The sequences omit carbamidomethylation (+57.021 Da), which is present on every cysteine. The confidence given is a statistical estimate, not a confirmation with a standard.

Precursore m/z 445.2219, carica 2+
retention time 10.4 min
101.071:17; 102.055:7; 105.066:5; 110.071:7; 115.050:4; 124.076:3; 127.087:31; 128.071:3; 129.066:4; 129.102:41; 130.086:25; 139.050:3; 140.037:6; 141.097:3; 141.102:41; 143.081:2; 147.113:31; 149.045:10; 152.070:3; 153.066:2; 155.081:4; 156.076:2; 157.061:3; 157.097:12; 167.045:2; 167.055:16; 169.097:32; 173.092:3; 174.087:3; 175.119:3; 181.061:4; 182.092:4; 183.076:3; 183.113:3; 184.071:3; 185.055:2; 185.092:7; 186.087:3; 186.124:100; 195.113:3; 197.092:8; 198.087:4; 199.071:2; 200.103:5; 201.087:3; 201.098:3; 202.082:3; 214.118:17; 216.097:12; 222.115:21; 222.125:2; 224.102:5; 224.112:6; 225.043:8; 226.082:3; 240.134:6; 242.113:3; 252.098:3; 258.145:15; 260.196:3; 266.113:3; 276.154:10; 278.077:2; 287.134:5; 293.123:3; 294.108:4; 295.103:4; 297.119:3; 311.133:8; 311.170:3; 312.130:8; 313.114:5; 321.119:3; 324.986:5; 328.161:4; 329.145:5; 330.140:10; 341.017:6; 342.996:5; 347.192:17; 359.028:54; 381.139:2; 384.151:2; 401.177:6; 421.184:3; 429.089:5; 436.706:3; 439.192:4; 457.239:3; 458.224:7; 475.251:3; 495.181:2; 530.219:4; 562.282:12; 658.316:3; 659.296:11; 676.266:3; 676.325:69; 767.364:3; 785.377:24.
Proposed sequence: NVNSQAEK (prob. 99%)
Mods: none | Chemical formula: C35H60N12O15 | Theoretical neutral mass: 888.4301 Da | Share of listed intensity explained: 48% | Bond coverage: 6 of 7 | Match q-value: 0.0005 | Order not fixed by the main ion series: N1-V2
Peaks accounted for: Imm-Q = 101.071, Imm-E = 102.055, y1-H2O+ = 129.102, y1-NH3+ = 130.086, y1+ = 147.113, a2+ = 186.124, b2-NH3+ = 197.092, b2+ = 214.118, y2-H2O+ = 258.145, y2+ = 276.154, internal-SQA = 287.134, b3-NH3+ = 311.133, internal-NSQ-H2O = 312.130, b3+ = 328.161, internal-QAE = 329.145, internal-NSQ = 330.140, y3+ = 347.192, internal-NSQA = 401.177, p-NH3++ = 436.706, y4-H2O+ = 457.239, y4-NH3+ = 458.224, y4+ = 475.251, y5+ = 562.282, y6-H2O+ = 658.316, y6-NH3+ = 659.296, y6+ = 676.325

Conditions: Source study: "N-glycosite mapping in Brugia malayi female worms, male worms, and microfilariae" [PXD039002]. Material from Brugia malayi was analysed. Digestion of the proteins employed trypsin. Fragmentation by HCD; spectra measured on Q Exactive.